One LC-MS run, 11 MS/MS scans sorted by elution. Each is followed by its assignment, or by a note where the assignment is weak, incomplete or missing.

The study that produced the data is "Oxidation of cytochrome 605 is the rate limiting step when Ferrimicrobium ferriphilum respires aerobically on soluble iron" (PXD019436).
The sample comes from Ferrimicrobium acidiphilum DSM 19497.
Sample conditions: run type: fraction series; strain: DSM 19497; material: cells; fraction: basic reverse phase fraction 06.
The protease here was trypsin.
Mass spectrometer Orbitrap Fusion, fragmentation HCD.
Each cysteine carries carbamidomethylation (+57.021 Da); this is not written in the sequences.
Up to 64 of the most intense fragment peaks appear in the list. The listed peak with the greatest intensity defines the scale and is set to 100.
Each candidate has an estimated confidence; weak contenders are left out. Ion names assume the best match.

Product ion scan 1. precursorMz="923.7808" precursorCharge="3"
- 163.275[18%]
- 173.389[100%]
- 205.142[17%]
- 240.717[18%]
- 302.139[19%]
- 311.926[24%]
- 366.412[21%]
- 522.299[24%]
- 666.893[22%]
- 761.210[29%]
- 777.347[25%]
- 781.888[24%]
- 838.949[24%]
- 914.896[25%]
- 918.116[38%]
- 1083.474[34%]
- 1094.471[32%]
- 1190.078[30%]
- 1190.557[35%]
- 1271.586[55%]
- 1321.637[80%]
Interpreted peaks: y8 (777.347), y11 +TSE (1094.471), y25²⁺ (1271.586), b15²⁺ (781.888), parent-NH3³⁺ (918.116)
Assignment: KVYTLTDAGRGEAEALTSESQSDAGGR
Reliability: tentative, 60%

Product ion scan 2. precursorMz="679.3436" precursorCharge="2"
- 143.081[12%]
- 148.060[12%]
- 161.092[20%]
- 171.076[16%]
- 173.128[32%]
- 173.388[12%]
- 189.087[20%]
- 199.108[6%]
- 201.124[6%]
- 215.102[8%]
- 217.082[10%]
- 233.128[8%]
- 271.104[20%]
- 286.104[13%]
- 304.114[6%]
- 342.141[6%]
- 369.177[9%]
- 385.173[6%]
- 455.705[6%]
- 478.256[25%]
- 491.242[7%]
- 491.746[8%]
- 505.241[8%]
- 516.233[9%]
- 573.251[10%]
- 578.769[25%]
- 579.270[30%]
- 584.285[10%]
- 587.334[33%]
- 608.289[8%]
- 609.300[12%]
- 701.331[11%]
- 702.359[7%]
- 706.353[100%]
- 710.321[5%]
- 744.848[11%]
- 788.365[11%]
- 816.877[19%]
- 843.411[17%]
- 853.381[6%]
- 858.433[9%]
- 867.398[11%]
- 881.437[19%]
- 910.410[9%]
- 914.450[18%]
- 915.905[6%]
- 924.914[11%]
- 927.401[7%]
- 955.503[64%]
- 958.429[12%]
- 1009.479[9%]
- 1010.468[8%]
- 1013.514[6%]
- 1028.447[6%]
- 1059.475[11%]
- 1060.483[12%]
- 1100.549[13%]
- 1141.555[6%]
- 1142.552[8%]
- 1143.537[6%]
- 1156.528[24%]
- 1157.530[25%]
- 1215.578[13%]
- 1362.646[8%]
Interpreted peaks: y5 (587.334), y6 +D (702.359), y9 +PGV (955.503), y9²⁺ (478.256), b2 +VD (215.102), b4-H2O (385.173)
Assignment: VDSTPGVDPIAMR
Reliability: fairly confident, 90%
Error: +1.4 ppm
Cleavages seen: 4 of 12
Organism: Ferrimicrobium acidiphilum
Residues the ladder does not order: V1-D2, S3-T4, P5-V7, P9-R13

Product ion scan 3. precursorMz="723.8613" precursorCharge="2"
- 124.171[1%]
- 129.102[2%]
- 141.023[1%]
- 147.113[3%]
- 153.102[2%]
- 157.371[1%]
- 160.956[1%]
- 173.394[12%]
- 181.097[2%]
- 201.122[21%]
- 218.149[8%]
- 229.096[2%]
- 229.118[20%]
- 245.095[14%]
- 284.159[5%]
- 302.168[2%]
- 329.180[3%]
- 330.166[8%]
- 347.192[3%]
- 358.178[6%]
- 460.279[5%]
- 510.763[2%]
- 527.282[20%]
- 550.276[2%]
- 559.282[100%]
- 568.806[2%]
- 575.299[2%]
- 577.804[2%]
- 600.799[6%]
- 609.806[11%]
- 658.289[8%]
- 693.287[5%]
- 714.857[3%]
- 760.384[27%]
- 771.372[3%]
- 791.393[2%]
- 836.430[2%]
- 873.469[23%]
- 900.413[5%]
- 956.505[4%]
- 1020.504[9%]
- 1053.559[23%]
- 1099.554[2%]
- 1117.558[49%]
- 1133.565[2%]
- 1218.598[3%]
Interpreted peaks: y1 +K (147.113), y2 +A (218.149), y3 +E (347.192), y4 +I (460.279), y5 +D (575.299), y7 +GQ (760.384), y8 +I (873.469), y9 +M[Oxidation] (1020.504), y9²⁺ (510.763), y10 +P (1117.558), y10²⁺ (559.282), y11 +T (1218.598), y11²⁺ (609.806), b2 +DL (229.118), b3 +T (330.166), y1-H2O (129.102), y3-H2O (329.180), y9-CH4SO (956.505), y10-CH4SO (1053.559), y10-H2O (1099.554), y10-CH4SO²⁺ (527.282), y10-H2O²⁺ (550.276), y11-CH4SO²⁺ (577.804), y11-H2O²⁺ (600.799), a2 (201.122), a3 (302.168), parent-H2O²⁺ (714.857), internal-PM[Oxidation] (245.095), internal-PM[Oxidation]I (358.178), internal-PM[Oxidation]IGQD (658.289)
Assignment: DLTPM[Oxidation]IGQDIEAK
Reliability: confident, 99%
Error: +0.6 ppm
Cleavages seen: 10 of 12
Organism: Ferrimicrobium acidiphilum
Residues the ladder does not order: D1-L2, G7-Q8

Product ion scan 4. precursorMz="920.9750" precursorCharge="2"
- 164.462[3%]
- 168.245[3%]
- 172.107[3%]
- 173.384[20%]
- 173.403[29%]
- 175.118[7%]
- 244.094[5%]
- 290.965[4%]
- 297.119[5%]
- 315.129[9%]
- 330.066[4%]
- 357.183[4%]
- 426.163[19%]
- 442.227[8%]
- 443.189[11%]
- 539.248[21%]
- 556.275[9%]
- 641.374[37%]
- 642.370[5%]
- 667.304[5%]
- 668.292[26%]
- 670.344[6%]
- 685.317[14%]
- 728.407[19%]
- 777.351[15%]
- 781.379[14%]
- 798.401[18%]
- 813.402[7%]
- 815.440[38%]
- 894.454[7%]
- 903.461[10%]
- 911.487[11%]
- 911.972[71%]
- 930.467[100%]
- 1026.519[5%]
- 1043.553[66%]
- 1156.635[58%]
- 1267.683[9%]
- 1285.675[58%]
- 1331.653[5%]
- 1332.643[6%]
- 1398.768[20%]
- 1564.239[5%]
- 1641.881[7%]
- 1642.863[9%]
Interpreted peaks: y1 +R (175.118), y5 (641.374), y6 +S (728.407), y7 +S (815.440), y8 +D (930.467), y9 +I (1043.553), y10 +L (1156.635), y11 +E (1285.675), y12 +L (1398.768), b3 +QAD (315.129), b4 +Q (443.189), b5 +L (556.275), b6 +E (685.317), b7 +L (798.401), b8 +I (911.487), b9 +D (1026.519), b3-H2O (297.119), b4-NH3 (426.163), b5-NH3 (539.248), b6-H2O (667.304), b6-NH3 (668.292), b7-NH3 (781.379), b8-NH3 (894.454), a2 (172.107), parent-H2O²⁺ (911.972), internal-DQ (244.094)
Assignment: QADQLELIDSSPQQLR
Reliability: confident, 99%
Error: +1.5 ppm
Cleavages seen: 10 of 15
Organism: Ferrimicrobium acidiphilum
Residues the ladder does not order: Q1-D3, P12-L15

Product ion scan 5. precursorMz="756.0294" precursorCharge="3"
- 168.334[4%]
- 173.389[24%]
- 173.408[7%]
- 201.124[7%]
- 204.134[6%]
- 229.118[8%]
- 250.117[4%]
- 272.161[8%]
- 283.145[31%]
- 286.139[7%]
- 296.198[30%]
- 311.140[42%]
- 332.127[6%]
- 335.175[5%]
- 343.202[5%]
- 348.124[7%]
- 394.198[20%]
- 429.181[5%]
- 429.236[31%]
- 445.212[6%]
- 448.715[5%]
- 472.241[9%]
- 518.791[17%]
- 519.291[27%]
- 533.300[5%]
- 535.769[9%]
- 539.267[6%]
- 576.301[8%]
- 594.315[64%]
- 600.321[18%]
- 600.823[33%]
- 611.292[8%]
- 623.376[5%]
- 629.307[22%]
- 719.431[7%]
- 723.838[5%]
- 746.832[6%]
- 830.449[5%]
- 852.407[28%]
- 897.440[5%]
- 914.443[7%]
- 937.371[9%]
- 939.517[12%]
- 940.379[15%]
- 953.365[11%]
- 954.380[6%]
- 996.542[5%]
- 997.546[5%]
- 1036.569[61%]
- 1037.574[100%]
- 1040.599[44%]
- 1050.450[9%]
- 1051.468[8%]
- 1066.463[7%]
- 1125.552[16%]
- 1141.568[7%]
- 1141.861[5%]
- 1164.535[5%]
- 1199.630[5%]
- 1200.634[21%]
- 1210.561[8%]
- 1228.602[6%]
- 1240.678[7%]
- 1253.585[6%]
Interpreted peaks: y2 +GK (204.134), y3 +M (335.175), y5 +FG (539.267), y9 (852.407), y13 (1253.585), b6 (629.307), b9 +PTS (914.443), b11²⁺ +VG (535.769), b12 +A (1141.568), b13 +S (1228.602), b6-H2O (611.292), b9-H2O²⁺ (448.715)
Assignment: HGYATVPTSVGASWGGQAFGMGK
Reliability: fairly confident, 90%
Error: +1.2 ppm
Cleavages seen: 10 of 22
Organism: Ferrimicrobium acidiphilum
Residues the ladder does not order: H1-V6, P7-S9, G15-A18, F19-G20, G22-K23
Likely also present: FYYPGYGVTTITK/2 at m/z 755.39, with b2 (311.140), y7 (719.431), y9 (939.517), y10 (1036.569), y11 (1199.630)

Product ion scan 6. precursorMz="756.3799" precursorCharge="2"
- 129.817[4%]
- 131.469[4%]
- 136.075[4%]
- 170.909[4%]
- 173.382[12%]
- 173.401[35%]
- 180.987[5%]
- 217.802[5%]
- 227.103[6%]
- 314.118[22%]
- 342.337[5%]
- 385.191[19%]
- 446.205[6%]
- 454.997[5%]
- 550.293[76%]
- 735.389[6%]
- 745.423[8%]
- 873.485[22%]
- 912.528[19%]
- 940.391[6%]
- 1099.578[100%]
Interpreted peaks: y6 (745.423), y8 +GA (873.485), y10 +PE (1099.578), y10²⁺ (550.293), b3 +[Gln->pyro-Glu]-QAM (314.118), internal-PE (227.103)
Assignment: [Gln->pyro-Glu]-QAMVPEGATVIEQR
Reliability: fairly confident, 90%
Error: +0.2 ppm
Cleavages seen: 4 of 13
Organism: Ferrimicrobium acidiphilum
Residues the ladder does not order: Q1-M3, P5-E6, G7-A8, T9-R14

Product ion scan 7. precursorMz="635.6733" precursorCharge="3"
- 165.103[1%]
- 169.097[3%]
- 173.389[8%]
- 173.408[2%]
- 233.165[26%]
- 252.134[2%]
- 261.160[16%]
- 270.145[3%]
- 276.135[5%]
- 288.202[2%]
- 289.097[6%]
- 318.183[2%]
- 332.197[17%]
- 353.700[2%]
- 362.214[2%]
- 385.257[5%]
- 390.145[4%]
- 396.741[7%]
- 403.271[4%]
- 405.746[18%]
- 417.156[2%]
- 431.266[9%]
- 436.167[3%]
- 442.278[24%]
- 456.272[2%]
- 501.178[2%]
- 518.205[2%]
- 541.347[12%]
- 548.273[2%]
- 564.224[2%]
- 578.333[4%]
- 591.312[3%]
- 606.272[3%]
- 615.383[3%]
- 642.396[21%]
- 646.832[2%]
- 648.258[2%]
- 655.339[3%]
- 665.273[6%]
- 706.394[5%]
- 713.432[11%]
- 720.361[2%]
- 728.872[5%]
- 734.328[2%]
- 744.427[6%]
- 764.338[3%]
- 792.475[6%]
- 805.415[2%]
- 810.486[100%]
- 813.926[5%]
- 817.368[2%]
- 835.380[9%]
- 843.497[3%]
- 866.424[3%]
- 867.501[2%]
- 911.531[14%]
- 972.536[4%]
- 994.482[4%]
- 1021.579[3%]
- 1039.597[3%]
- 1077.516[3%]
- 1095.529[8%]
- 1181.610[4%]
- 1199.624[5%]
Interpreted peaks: y2 +IR (288.202), y3 +P (385.257), y4 +G (442.278), y5 +V (541.347), y6 +T (642.396), y7 +A (713.432), y8 +P (810.486), y8²⁺ (405.746), y9 +T (911.531), y9²⁺ (456.272), y10 +Q (1039.597), y11 +C (1199.624), b2 +FI (261.160), b3 +A (332.197), b4 +V (431.266), b5 +F (578.333), b6 +Q (706.394), b7 +C (866.424), b8 +Q (994.482), b9 +T (1095.529), y8-H2O (792.475), y8-H2O²⁺ (396.741), y10-H2O (1021.579), y11-H2O (1181.610), y11-H2O²⁺ (591.312), y12-H2O²⁺ (655.339), y13-H2O²⁺ (728.872), y15-H2O²⁺ (813.926), b9-H2O (1077.516), a2 (233.165), a4 (403.271), internal-PA (169.097), internal-TPA-H2O (252.134), internal-TPA (270.145), internal-FQ (276.135), internal-QC (289.097), internal-AVF (318.183), internal-CQT (390.145), internal-QCQ (417.156), internal-FQC (436.167), internal-QCQT (518.205), internal-FQCQ (564.224)
Assignment: FIAVFQCQTPATVGPIR
Reliability: confident, 99%
Error: +0.1 ppm
Cleavages seen: 14 of 16
Organism: Ferrimicrobium acidiphilum
Residues the ladder does not order: F1-I2, I16-R17
Likely also present: EGIEVEVIDLR/2 at m/z 636.35, with y5 (615.383), y6 (744.427), y7 (843.497), y8 (972.536)

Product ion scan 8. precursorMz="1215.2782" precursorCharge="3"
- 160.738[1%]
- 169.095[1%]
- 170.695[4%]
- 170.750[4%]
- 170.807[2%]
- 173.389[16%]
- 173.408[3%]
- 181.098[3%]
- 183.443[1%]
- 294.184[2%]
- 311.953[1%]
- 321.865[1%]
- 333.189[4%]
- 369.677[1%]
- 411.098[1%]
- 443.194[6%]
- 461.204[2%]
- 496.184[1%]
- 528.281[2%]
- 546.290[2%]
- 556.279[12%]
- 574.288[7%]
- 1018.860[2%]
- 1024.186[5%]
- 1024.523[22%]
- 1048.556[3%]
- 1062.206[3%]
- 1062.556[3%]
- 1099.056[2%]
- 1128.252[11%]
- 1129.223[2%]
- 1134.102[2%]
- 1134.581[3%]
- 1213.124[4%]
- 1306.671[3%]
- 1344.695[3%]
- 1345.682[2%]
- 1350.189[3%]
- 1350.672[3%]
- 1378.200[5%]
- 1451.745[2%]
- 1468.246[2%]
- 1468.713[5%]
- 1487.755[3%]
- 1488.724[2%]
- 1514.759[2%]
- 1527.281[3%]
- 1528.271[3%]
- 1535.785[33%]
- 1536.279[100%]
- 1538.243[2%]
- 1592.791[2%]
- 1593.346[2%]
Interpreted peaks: y3 +GTR (333.189), y9 (1062.556), y22²⁺ (1134.102), y24²⁺ +SA (1213.124), y27²⁺ +GSW (1378.200), y28²⁺ +F (1451.745), y30²⁺ +PA (1535.785), b4 (461.204), b5 +I (574.288), y30-NH3²⁺ (1527.281), b4-H2O (443.194), b5-H2O (556.279), a5 (546.290), y30²⁺ 13C (1536.279)
Assignment: FDPTIPAFGSWSAATGFQGAVLTGTTRPVYVDGTR
Reliability: tentative, 60%

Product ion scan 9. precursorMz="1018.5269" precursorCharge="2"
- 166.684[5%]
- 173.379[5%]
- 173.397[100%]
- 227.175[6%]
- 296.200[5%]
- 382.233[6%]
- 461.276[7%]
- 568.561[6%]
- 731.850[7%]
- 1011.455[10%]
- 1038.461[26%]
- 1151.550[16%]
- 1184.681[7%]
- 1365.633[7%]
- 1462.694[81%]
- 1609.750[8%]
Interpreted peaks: y10 (1038.461), y11 +L (1151.550), y13 +DV (1365.633), y14 +P (1462.694), y14²⁺ (731.850), y15 +F (1609.750), b2 +II (227.175), b3-H2O (296.200), internal-ISLF (461.276)
Assignment: IISLFPDVLGTYGDQGNAR
Reliability: fairly confident, 90%
Error: +0.9 ppm
Cleavages seen: 6 of 18
Organism: Ferrimicrobium acidiphilum
Residues the ladder does not order: S3-L4, D7-V8, G10-R19

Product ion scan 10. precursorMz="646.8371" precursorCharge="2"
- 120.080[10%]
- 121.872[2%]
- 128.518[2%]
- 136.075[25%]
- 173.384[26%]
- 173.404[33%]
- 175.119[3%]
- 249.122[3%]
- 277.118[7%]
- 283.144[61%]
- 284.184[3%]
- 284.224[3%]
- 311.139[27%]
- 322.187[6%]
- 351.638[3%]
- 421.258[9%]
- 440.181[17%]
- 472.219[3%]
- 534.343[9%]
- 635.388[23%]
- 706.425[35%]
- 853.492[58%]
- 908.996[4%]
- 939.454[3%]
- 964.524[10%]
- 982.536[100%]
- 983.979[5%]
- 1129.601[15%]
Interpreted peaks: y1 +R (175.119), y2 +F (322.187), y3 +V (421.258), y4 +L (534.343), y5 +T (635.388), y6 +A (706.425), y7 +F (853.492), y8 +E (982.536), y9 +F (1129.601), b2 +YF (311.139), b3 +E (440.181), y8-H2O (964.524), a2 (283.144), internal-FE-CO (249.122), internal-FE (277.118), F immonium (120.080), Y immonium (136.075)
Assignment: YFEFATLVFR
Reliability: confident, 99%
Error: -0.4 ppm
Cleavages seen: 9 of 9
Organism: Ferrimicrobium acidiphilum
Residues the ladder does not order: none

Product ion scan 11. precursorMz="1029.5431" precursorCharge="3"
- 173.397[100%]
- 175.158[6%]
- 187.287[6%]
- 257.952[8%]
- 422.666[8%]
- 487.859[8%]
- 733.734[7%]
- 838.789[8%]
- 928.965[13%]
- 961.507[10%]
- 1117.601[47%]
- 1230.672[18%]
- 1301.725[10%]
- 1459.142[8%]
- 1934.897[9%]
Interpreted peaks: y9 (961.507), y11 +GV (1117.601), y12 +L (1230.672), y13 +A (1301.725)
Assignment: TYSTPNAPGIESAIAALQALGVDVEIGGMLK
Reliability: tentative, 60%